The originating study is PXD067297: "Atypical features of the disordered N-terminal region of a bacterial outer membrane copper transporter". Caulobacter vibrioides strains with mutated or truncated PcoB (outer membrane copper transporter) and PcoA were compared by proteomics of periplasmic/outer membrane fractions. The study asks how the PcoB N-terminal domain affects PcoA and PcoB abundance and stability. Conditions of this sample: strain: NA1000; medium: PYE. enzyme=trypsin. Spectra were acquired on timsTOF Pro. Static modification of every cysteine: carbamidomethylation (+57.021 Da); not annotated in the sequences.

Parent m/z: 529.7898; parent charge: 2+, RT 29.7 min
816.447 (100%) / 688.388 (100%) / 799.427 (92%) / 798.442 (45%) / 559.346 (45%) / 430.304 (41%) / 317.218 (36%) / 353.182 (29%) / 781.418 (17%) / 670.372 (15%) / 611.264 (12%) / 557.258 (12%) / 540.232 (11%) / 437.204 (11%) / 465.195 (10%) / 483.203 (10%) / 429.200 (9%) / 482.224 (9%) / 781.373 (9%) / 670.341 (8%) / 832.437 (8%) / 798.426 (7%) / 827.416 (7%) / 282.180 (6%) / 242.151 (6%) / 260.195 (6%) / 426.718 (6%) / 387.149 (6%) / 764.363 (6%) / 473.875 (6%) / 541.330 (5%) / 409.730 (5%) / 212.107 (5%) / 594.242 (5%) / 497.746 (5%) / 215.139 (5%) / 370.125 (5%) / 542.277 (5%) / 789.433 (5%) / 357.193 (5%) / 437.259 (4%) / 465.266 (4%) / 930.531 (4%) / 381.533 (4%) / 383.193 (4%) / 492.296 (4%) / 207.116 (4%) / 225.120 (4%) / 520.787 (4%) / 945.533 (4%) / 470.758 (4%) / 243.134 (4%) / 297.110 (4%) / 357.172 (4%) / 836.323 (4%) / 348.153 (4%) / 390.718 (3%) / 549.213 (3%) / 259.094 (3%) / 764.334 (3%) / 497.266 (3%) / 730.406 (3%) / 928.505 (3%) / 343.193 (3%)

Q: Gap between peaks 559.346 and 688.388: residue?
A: The gap is 129.042, which matches glutamate (E), residue mass 129.043.

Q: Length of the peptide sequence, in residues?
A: The peptide has 9 residues.

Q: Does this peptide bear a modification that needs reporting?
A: No modification to report.

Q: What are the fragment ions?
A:
260.195	y_2
317.218	y_3
430.304	y_4
559.346	y_5
688.388	y_6
816.447	y_7
465.266	y_8++
243.134	b_2
541.330	y_5-H2O
670.372	y_6-H2O
798.442	y_7-H2O
799.427	y_7-NH3
225.120	b_2-H2O
353.182	b_3-H2O
482.224	b_4-H2O
611.264	b_5-H2O
781.373	b_7-H2O
215.139	a_2
520.787	parent-H2O++
242.151	int LQ
259.094	int EE
387.149	int QEE
429.200	int EELG

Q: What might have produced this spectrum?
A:
1. ELQEELGIK	firm

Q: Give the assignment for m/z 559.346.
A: m/z 559.346: y_5, the last 5 residues (ELGIK), charge 1+.

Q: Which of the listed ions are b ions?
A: b2.

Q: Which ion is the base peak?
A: The ion y_7 gives the peak at m/z 816.447; it corresponds to the last 7 residues (QEELGIK), charge 1+.